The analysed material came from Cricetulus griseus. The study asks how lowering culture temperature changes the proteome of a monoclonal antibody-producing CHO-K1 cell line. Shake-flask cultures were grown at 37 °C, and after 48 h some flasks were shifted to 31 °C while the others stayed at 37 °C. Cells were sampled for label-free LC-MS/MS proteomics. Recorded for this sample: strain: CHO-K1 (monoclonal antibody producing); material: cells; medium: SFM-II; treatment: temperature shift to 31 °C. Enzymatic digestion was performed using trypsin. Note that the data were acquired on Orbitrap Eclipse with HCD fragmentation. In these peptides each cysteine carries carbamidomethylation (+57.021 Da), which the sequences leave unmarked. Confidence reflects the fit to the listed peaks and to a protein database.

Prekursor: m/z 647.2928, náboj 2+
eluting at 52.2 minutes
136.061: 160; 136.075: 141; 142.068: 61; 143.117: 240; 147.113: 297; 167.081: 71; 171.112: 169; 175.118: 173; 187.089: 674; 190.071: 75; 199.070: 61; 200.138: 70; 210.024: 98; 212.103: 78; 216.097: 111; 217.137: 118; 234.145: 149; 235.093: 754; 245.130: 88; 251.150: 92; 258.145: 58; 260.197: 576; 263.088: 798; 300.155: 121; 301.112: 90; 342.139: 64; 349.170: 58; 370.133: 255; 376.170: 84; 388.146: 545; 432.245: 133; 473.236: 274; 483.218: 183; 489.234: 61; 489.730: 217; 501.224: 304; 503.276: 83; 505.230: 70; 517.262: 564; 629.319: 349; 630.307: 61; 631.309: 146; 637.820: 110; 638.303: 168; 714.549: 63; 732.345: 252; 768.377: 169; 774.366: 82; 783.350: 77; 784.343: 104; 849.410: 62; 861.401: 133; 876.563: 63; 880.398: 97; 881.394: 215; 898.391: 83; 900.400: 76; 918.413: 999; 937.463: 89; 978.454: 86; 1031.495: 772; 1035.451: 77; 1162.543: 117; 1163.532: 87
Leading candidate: MMLGETNPADSK (prob. 99%)
Precursor mass error: -2.3 ppm
Explained intensity: 48%
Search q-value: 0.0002
From protein: Nucleoside diphosphate kinase (LOC100765627, G3HBD3)
Species: Cricetulus griseus
Precursor neutral mass: 1292.571 Da
Residues the ladder does not order: P8-A9
Identified fragments: 143.117 (internal LG-CO); 147.113 (y1+); 171.112 (internal LG); 212.103 (internal NP); 216.097 (internal TN); 217.137 (internal ML-CO); 234.145 (y2+); 235.093 (a2+); 245.130 (internal ML); 263.088 (b2+); 300.155 (internal LGE); 349.170 (y3+); 376.170 (b3+); 517.262 (y5+); 631.309 (y6+); 732.345 (y7+); 861.401 (y8+); 900.400 (y9-H2O+); 918.413 (y9+); 1031.495 (y10+); 1162.543 (y11+)